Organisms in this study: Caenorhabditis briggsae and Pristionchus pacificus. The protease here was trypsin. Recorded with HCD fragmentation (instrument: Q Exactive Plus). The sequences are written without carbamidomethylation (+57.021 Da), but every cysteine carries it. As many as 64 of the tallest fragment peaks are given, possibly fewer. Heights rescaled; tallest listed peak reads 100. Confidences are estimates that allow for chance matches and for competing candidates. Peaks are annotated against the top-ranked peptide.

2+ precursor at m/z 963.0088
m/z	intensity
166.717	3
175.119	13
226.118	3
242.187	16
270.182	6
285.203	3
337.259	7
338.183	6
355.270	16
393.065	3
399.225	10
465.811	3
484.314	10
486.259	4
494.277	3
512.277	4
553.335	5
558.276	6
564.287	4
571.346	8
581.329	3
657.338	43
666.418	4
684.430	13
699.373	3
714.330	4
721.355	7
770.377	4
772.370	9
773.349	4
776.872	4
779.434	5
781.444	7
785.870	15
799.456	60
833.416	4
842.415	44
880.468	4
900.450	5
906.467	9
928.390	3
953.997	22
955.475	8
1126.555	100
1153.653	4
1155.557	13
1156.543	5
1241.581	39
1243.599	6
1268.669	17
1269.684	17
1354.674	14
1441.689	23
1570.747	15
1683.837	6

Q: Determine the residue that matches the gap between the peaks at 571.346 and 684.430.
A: The observed gap, 113.084, agrees with the residue mass of leucine or isoleucine (L/I), 113.084.

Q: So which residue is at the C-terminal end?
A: R = arginine.

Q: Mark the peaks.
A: 175.119: y1, 242.187: b2, 337.259: b3-H2O, 338.183: y2, 355.270: b3, 484.314: b4, 494.277: y4, 553.335: b5-H2O, 571.346: b5, 657.338: y5, 666.418: b6-H2O, 684.430: b6, 721.355: y12 2+, 772.370: y6, 776.872: y13-H2O 2+, 781.444: b7-H2O, 785.870: y13 2+, 799.456: b7, 833.416: y14-H2O 2+, 842.415: y14 2+, 900.450: y7, 906.467: y15 2+, 953.997: prec-H2O 2+, 1126.555: y9, 1153.653: b10, 1241.581: y10, 1268.669: b11, 1269.684: b11 isotope, 1354.674: y11, 1441.689: y12, 1570.747: y13, 1683.837: y14

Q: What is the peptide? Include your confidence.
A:
1. LKIESIDPEKDYGVYR	firm, 99%